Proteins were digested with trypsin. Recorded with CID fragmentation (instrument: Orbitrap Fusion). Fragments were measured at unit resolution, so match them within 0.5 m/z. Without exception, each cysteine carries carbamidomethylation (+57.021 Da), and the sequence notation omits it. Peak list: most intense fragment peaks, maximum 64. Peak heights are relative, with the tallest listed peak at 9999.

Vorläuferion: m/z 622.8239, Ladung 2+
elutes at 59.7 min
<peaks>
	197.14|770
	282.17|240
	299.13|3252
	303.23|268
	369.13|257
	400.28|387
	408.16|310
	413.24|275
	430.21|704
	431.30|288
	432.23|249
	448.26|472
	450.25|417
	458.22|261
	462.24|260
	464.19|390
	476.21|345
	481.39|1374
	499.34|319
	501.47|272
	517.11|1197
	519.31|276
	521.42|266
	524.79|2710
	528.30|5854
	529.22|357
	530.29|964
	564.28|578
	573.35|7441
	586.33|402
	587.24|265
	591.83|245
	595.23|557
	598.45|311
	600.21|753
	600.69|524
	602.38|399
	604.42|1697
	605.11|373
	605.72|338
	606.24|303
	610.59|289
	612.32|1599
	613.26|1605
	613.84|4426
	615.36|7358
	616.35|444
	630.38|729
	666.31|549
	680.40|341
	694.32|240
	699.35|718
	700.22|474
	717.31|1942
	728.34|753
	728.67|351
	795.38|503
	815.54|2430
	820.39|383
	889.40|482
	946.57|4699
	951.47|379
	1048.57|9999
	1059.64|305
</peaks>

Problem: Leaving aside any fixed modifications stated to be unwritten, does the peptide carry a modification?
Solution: No modifications to list.

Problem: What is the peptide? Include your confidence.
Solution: NAIMSLSPQQR [99%]

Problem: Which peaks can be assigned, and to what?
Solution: 282.17: b3-NH3; 299.13: b3; 303.23: y2; 430.21: b4; 499.34: b5-H2O; 517.11: b5; 528.30: y4; 529.22: y4 iso1; 530.29: y9²⁺; 612.32: b6-H2O; 613.26: b6-NH3; 613.84: prec-H2O²⁺; 615.36: y5; 616.35: y5 iso1; 630.38: b6; 699.35: b7-H2O; 717.31: b7; 728.34: y6; 815.54: y7; 946.57: y8; 1059.64: y9

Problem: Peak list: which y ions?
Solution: y2, y4, y5, y6, y7, y8 and y9.

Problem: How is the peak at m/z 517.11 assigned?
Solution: The peak at m/z 517.11 is assigned to b5, which represents the first 5 residues (NAIMS), charge 1+.

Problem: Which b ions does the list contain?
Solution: b3, b4, b5, b6 and b7.